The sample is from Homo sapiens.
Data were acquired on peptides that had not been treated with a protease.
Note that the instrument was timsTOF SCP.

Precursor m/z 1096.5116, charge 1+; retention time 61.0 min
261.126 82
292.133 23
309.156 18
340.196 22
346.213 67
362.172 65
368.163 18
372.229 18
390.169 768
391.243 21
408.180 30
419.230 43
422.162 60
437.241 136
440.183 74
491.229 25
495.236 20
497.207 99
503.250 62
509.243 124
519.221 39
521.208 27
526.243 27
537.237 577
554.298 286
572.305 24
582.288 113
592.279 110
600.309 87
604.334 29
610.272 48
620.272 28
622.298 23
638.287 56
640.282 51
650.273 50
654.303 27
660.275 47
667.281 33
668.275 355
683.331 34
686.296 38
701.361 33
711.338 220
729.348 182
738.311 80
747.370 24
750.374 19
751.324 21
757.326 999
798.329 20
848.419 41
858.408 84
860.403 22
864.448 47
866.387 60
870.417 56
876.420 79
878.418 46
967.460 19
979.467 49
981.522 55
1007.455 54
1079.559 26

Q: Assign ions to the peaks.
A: {"y3 +FMA": 368.16, "y4 +E": 497.21, "y5 +Y": 660.28, "y6 +P": 757.33, "y7 +I": 870.42, "y8 +P": 967.46, "b3 +EPI": 340.20, "b4 +P": 437.24, "b5 +Y": 600.31, "b6 +E": 729.35, "b7 +F": 876.42, "b8 +M": 1007.46, "b4-H2O": 419.23, "b5-H2O": 582.29, "b6-H2O": 711.34, "b7-H2O": 858.41, "a5": 572.31, "a6": 701.36, "a7": 848.42, "a8": 979.47, "internal PYE": 390.17, "internal YEF": 440.18, "internal IPYE": 503.25, "internal PYEF": 537.24, "internal PYEFM": 668.28, "internal PIPYEF": 747.37}

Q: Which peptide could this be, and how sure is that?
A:
1) EPIPYEFMA	99%

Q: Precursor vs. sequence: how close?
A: m/z (calc) = 1096.5020; error = +8.8 ppm.

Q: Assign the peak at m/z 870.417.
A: At m/z 870.417: y7, corresponding to the last 7 residues (IPYEFMA), charge 1+.